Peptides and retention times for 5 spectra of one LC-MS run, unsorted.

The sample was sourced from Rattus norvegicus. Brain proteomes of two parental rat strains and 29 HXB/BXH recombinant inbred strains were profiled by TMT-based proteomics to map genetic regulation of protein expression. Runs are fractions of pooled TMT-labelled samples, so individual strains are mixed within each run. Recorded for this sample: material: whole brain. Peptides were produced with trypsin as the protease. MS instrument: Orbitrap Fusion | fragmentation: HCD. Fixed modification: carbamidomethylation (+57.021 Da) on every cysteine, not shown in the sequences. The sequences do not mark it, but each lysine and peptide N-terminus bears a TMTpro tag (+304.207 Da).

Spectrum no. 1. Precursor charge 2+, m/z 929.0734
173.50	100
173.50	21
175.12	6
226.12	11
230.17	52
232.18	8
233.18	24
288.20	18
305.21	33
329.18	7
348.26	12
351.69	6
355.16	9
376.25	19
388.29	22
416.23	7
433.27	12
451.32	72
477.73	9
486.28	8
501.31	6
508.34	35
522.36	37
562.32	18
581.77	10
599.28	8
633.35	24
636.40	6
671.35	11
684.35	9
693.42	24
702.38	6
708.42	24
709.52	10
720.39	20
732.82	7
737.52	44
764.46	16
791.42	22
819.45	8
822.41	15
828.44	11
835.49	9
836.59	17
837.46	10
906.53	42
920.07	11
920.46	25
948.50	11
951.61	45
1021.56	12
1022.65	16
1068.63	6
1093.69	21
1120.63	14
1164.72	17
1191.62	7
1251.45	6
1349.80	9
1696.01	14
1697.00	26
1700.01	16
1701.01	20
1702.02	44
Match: KVDAAAGQGK (confidence 99%)
Peak labels:
ion	m/z
tag ion	305.21
y1	451.32
y2	508.34
y3	636.40
y4	693.42
a1	709.52
b1	737.52
y5	764.46
y6	835.49
b2	836.59
y7	906.53
parent-H2O²⁺	920.07
b3	951.61
y8	1021.56
b4	1022.65
b5	1093.69
y9	1120.63
b6	1164.72
b8	1349.80
Retention time: 20.3 min

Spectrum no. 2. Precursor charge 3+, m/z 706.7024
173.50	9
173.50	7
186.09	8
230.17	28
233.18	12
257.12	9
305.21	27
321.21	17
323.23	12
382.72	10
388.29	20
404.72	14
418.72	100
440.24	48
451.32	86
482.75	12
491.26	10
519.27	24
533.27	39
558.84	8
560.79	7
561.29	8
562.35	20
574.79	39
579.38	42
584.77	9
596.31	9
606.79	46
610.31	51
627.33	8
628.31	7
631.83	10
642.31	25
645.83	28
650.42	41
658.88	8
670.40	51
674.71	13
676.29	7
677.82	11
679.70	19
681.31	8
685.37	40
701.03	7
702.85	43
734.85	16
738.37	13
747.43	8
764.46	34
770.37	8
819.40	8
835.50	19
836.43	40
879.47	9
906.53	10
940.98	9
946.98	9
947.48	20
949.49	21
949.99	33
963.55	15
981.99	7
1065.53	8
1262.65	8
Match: REMDQTM[Oxidation]AANAQK (confidence 99%)
Peak labels:
ion	m/z
AN internal	186.09
AAN internal	257.12
tag ion	305.21
b4²⁺	418.72
y1	451.32
b5²⁺	482.75
b6²⁺	533.27
y2	579.38
b7²⁺	606.79
b8²⁺	642.31
y3	650.42
b9²⁺	677.82
parent-CH4SO³⁺	685.37
parent-NH3³⁺	701.03
b10²⁺	734.85
y4-NH3	747.43
y4	764.46
b11²⁺	770.37
b4-NH3	819.40
y5	835.50
b4	836.43
y6	906.53
b6	1065.53
Retention time: 15.0 min

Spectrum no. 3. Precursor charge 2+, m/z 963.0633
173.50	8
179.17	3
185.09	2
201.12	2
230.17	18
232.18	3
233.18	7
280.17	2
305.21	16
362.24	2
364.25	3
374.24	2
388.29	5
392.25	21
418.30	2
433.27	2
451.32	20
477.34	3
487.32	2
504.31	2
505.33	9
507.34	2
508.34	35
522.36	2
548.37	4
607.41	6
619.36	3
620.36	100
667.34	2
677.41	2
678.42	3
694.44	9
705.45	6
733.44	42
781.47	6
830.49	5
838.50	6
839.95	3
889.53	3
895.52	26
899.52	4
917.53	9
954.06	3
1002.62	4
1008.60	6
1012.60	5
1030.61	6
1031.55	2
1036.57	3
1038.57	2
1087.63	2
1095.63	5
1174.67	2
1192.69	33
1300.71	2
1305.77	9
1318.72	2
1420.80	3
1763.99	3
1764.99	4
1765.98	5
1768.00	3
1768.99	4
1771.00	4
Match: SLDLPSIGGSSVGK (confidence 99%)
Peak labels:
ion	m/z
PS internal	185.09
SI internal	201.12
tag ion	305.21
a1	364.25
b1	392.25
y1	451.32
a2	477.34
b2-H2O	487.32
b2	505.33
y2	508.34
y3	607.41
b3	620.36
y4-NH3	677.41
y4	694.44
a4	705.45
b4	733.44
y5	781.47
b5	830.49
y6	838.50
a6	889.53
y7	895.52
b6-H2O	899.52
b6	917.53
parent-H2O²⁺	954.06
a7	1002.62
y8	1008.60
b7-H2O	1012.60
b7	1030.61
b8	1087.63
y9	1095.63
y10-H2O	1174.67
y10	1192.69
b11-H2O	1300.71
y11	1305.77
b11	1318.72
y12	1420.80
Retention time: 68.8 min

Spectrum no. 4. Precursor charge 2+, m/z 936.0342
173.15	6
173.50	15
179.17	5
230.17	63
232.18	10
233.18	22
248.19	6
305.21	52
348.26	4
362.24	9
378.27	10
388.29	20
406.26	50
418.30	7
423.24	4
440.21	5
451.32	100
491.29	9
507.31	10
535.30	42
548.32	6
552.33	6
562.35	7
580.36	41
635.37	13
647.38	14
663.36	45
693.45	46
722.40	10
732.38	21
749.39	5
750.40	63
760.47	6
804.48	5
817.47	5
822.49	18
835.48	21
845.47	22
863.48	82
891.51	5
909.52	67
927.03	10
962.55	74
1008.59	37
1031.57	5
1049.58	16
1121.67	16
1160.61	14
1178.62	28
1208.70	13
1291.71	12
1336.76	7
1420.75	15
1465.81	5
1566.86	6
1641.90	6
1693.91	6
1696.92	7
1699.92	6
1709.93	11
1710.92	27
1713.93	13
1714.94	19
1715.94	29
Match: TEQSLVSELEK (confidence 99%)
Peak labels:
ion	m/z
tag ion	305.21
a1	378.27
b1	406.26
y1	451.32
a2	507.31
b2	535.30
y7-H2O²⁺	552.33
y2-H2O	562.35
y2	580.36
a3	635.37
b3	663.36
y3	693.45
a4	722.40
b4-H2O	732.38
b4	750.40
y4-H2O	804.48
y4	822.49
a5	835.48
b5-H2O	845.47
b5	863.48
y5-H2O	891.51
y5	909.52
parent-H2O²⁺	927.03
b6	962.55
y6	1008.59
b7-H2O	1031.57
b7	1049.58
y7	1121.67
b8-H2O	1160.61
b8	1178.62
y8	1208.70
b9	1291.71
y9	1336.76
b10	1420.75
y10	1465.81
Retention time: 63.7 min

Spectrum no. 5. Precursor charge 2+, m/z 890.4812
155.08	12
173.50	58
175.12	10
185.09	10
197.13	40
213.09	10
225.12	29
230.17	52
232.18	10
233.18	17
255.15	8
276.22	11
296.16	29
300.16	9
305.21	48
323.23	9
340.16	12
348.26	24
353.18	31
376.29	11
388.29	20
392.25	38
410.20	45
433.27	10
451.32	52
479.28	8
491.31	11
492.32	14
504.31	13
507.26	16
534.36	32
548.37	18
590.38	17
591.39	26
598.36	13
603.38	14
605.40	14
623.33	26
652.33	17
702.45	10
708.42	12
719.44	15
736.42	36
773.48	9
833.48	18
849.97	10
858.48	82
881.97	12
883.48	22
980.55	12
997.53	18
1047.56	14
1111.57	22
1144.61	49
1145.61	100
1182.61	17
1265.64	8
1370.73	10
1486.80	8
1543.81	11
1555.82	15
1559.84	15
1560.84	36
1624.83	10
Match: SSGSLFNNAM[Oxidation]K (confidence 99%)
Peak labels:
ion	m/z
tag ion	305.21
b1	392.25
y1	451.32
b2	479.28
y2-CH4SO	534.36
y2	598.36
y3-CH4SO	605.40
b4	623.33
a5	708.42
y4-CH4SO	719.44
b5	736.42
y5-CH4SO	833.48
parent-CH4SO²⁺	858.48
parent-NH3²⁺	881.97
b6	883.48
y6-CH4SO	980.55
b7	997.53
b8	1111.57
b9	1182.61
b10-CH4SO	1265.64
Retention time: 37.7 min